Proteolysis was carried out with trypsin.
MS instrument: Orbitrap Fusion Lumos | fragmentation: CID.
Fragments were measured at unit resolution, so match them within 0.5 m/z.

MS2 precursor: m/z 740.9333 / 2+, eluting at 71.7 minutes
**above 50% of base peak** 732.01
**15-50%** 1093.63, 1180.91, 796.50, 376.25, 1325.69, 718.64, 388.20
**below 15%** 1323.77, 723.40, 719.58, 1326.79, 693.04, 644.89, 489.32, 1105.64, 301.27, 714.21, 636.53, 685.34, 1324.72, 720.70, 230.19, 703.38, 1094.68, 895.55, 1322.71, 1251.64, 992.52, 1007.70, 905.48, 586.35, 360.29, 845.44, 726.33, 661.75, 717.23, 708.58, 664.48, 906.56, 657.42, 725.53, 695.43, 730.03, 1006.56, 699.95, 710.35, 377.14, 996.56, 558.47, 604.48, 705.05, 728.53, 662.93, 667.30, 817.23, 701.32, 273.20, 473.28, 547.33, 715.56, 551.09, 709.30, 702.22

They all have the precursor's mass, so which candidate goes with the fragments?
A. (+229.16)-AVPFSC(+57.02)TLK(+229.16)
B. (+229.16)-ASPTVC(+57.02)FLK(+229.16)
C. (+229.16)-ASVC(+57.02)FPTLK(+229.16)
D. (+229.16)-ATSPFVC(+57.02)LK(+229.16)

Option B.

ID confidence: 0.99
Peak labels: 376.25 (y1); 489.32 (y2); 636.53 (y3); 796.50 (y4); 895.55 (y5); 996.56 (y6); 1093.63 (y7); 547.33 (y7^2+); 1180.91 (y8); 301.27 (b1); 388.20 (b2); 586.35 (b4); 685.34 (b5); 845.44 (b6); 992.52 (b7); 1105.64 (b8); 667.30 (b5-H2O); 273.20 (a1); 360.29 (a2); 657.42 (a5); 732.01 (parent-H2O^2+); 377.14 (y1 M+1); 1094.68 (y7 M+1)